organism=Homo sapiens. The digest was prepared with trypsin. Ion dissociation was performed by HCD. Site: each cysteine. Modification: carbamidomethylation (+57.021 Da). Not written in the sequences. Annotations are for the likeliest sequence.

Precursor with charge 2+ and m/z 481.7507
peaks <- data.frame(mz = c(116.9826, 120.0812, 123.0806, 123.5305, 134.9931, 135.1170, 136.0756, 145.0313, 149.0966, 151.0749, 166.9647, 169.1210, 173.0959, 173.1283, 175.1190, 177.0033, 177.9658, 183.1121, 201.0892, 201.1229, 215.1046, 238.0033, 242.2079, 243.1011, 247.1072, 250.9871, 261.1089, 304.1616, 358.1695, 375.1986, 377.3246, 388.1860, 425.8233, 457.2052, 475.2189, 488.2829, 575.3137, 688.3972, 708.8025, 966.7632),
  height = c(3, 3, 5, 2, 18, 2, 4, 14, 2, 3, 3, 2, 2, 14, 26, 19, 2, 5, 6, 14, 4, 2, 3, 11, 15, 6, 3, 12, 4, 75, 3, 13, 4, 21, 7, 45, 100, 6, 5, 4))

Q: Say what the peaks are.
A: 175.1190 -> y1 +R; 304.1616 -> y2 +E; 375.1986 -> y3 +A; 488.2829 -> y4 +I; 575.3137 -> y5 +S; 688.3972 -> y6 +L; 388.1860 -> b3 +[Gln->pyro-Glu]-QYL; 475.2189 -> b4 +S; 358.1695 -> y3-NH3; 457.2052 -> b4-H2O; 247.1072 -> a2; 173.1283 -> internal LS-CO; 183.1121 -> internal LS-H2O; 201.1229 -> internal LS; 136.0756 -> imm Y

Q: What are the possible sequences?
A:
* [Gln->pyro-Glu]-QYLSIAER (99%)

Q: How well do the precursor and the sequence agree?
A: Since the calculated m/z is 481.7507, the error works out to -0.1 ppm.

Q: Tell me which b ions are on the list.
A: b3 and b4.

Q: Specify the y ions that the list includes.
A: y1, y2, y3, y4, y5 and y6.